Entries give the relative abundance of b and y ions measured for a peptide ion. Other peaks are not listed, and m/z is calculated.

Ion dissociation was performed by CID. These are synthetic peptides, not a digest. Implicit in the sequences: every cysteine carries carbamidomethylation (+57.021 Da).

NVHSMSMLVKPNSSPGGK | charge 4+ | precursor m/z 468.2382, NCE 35
542.311 = 999 [y11++]
485.769 = 526 [y10++]
607.832 = 281 [y12++]
450.707 = 203 [b8++]
651.348 = 163 [y13++]
358.208 = 148 [y4+]
434.568 = 87 [y13+++]
656.282 = 86 [b6+]
787.323 = 75 [b7+]
569.250 = 73 [b5+]
394.165 = 62 [b7++]
445.241 = 41 [y5+]
713.352 = 39 [b13++]
743.368 = 37 [y8+]
372.188 = 36 [y8++]
585.968 = 36 [y17+++]
328.645 = 33 [b6++]
438.210 = 32 [b4+]
376.528 = 28 [b10+++]
285.129 = 17 [b5++]
500.241 = 16 [b9++]
324.182 = 15 [y10+++]
478.248 = 14 [y14+++]
179.608 = 13 [y4++]
446.893 = 11 [b12+++]
504.915 = 10 [b14+++]
214.119 = 9 [b2+]
532.273 = 8 [y6+]
900.407 = 8 [b8+]
351.178 = 7 [b3+]
475.904 = 7 [b13+++]
261.156 = 7 [y3+]
999.475 = 6 [b9+]
669.836 = 6 [b12++]
507.258 = 6 [y15+++]
223.124 = 5 [y5++]
564.289 = 4 [b10++]
646.315 = 4 [y7+]
266.640 = 4 [y6++]
291.159 = 3 [y9+++]
612.815 = 3 [b11++]
760.384 = 3 [y15++]
408.879 = 2 [b11+++]
575.280 = 2 [b17+++]
716.868 = 2 [y14++]
147.113 = 2 [y1+]
204.134 = 1 [y2+]
871.463 = 1 [y9+]
862.416 = 1 [b17++]
805.395 = 1 [b15++]
176.092 = 1 [b3++]
1127.570 = 1 [b10+]
970.532 = 1 [y10+]

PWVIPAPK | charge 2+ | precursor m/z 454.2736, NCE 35
624.408 = 999 [y6+]
284.139 = 490 [b2+]
525.340 = 220 [y5+]
244.166 = 216 [y2+]
412.255 = 202 [y4+]
383.208 = 175 [b3+]
810.487 = 170 [y7+]
664.382 = 90 [b6+]
496.292 = 80 [b4+]
405.747 = 28 [y7++]
315.203 = 12 [y3+]
147.113 = 10 [y1+]
593.345 = 8 [b5+]
761.434 = 7 [b7+]

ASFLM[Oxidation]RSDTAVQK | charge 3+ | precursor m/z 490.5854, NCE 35
656.340 = 999 [y11++]
582.806 = 256 [y10++]
699.856 = 174 [y12++]
526.264 = 163 [y9++]
452.746 = 60 [y8++]
546.325 = 60 [y5+]
159.076 = 45 [b2+]
661.352 = 31 [y6+]
445.277 = 28 [y4+]
419.229 = 25 [b4+]
662.322 = 25 [b12++]
405.202 = 23 [b7++]
306.145 = 22 [b3+]
513.240 = 19 [b9++]
374.240 = 19 [y3+]
548.758 = 15 [b10++]
748.384 = 11 [y7+]
361.686 = 11 [b6++]
566.264 = 10 [b5+]
598.292 = 9 [b11++]
273.666 = 7 [y5++]
275.171 = 5 [y2+]
147.113 = 3 [y1+]
924.424 = 3 [b8+]
722.365 = 1 [b6+]
331.179 = 1 [y6++]
809.397 = 1 [b7+]
223.142 = 1 [y4++]
1096.509 = 1 [b10+]
1195.578 = 1 [b11+]
1025.472 = 1 [b9+]
1164.604 = 1 [y10+]

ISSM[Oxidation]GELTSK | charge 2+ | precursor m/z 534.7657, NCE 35
868.408 = 999 [y8+]
434.708 = 796 [y8++]
955.440 = 573 [y9+]
634.341 = 470 [y6+]
448.277 = 368 [y4+]
478.224 = 306 [y9++]
781.376 = 200 [y7+]
201.123 = 184 [b2+]
335.193 = 164 [y3+]
435.191 = 151 [b4+]
234.145 = 90 [y2+]
621.255 = 57 [b6+]
734.339 = 56 [b7+]
577.319 = 54 [y5+]
835.387 = 45 [b8+]
391.192 = 38 [y7++]
922.419 = 22 [b9+]
492.212 = 20 [b5+]
288.155 = 12 [b3+]

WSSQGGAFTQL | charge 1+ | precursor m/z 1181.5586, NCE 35
1050.464 = 999 [b10+]
821.358 = 635 [b8+]
821.415 = 635 [y8+]
908.447 = 588 [y9+]
693.357 = 333 [y7+]
922.405 = 294 [b9+]
674.289 = 227 [b7+]
508.277 = 77 [y4+]
636.335 = 63 [y6+]
995.479 = 62 [y10+]
579.314 = 45 [y5+]
489.209 = 39 [b4+]
361.151 = 35 [b3+]
361.208 = 35 [y3+]
603.252 = 29 [b6+]
546.231 = 21 [b5+]

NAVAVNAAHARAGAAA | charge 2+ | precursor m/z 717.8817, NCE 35
980.502 = 999 [y11+]
637.839 = 990 [b14++]
673.358 = 743 [b15++]
625.342 = 631 [y14++]
1150.608 = 608 [y13+]
795.422 = 588 [y9+]
587.326 = 526 [y7+]
724.385 = 454 [y8+]
575.807 = 445 [y13++]
866.459 = 384 [y10+]
1079.570 = 365 [y12+]
516.289 = 344 [y6+]
848.437 = 344 [b9+]
285.156 = 297 [b3+]
602.321 = 277 [b13++]
919.474 = 256 [b10+]
356.193 = 246 [b4+]
538.291 = 176 [b11++]
640.341 = 172 [b7+]
540.289 = 150 [y12++]
573.810 = 149 [b12++]
660.860 = 129 [y15++]
1075.576 = 106 [b11+]
455.261 = 82 [b5+]
490.755 = 57 [y11++]
1249.676 = 49 [y14+]
569.304 = 42 [b6+]
460.241 = 24 [b10++]
360.188 = 21 [y5+]
1146.613 = 16 [b12+]
362.696 = 15 [y8++]
711.378 = 15 [b8+]
398.215 = 6 [y9++]
1274.671 = 5 [b14+]
1203.634 = 4 [b13+]
232.129 = 2 [y3+]
289.151 = 2 [y4+]
1320.713 = 1 [y15+]

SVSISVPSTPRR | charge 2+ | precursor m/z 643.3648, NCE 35
713.405 = 999 [y6+]
550.315 = 334 [y10++]
616.353 = 298 [y5+]
1111.611 = 193 [b11+]
357.206 = 191 [y6++]
899.506 = 188 [y8+]
406.741 = 151 [y7++]
599.849 = 108 [y11++]
428.273 = 106 [y3+]
506.799 = 100 [y9++]
812.474 = 89 [y7+]
274.140 = 87 [b3+]
450.257 = 86 [y8++]
474.256 = 53 [b5+]
529.320 = 44 [y4+]
1099.622 = 37 [y10+]
573.324 = 29 [b6+]
387.224 = 25 [b4+]
556.309 = 24 [b11++]
187.108 = 23 [b2+]
670.377 = 18 [b7+]
1012.590 = 16 [y9+]
757.409 = 5 [b8+]
331.220 = 4 [y2+]
858.457 = 4 [b9+]
955.509 = 3 [b10+]

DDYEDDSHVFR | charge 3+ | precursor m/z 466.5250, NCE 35
584.257 = 999 [y9++]
438.204 = 378 [y7++]
502.725 = 268 [y8++]
231.061 = 129 [b2+]
380.690 = 61 [y6++]
323.177 = 60 [y5++]
641.770 = 46 [y10++]
421.256 = 42 [y3+]
394.124 = 35 [b3+]
523.167 = 20 [b4+]
322.187 = 19 [y2+]
638.194 = 17 [b5+]
175.119 = 14 [y1+]
760.374 = 12 [y6+]
612.228 = 12 [b10++]
489.160 = 11 [b8++]
558.315 = 8 [y4+]
211.132 = 8 [y3++]
753.221 = 6 [b6+]
279.661 = 6 [y4++]
645.347 = 5 [y5+]
875.401 = 3 [y7+]
840.253 = 1 [b7+]
1076.380 = 1 [b9+]
1004.443 = 1 [y8+]

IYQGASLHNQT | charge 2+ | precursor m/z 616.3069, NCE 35
827.401 = 999 [y8+]
556.778 = 680 [b10++]
699.342 = 456 [y6+]
478.233 = 431 [y9++]
955.459 = 430 [y9+]
559.765 = 289 [y10++]
405.213 = 251 [b3+]
277.155 = 237 [b2+]
499.226 = 222 [y4+]
533.272 = 164 [b5+]
870.447 = 120 [b8+]
770.379 = 119 [y7+]
984.490 = 64 [b9+]
733.388 = 60 [b7+]
462.235 = 54 [b4+]
492.749 = 52 [b9++]
362.167 = 51 [y3+]
1118.522 = 27 [y10+]
1112.548 = 26 [b10+]
248.124 = 14 [y2+]
620.304 = 7 [b6+]
435.727 = 6 [b8++]
414.204 = 5 [y8++]
350.175 = 3 [y6++]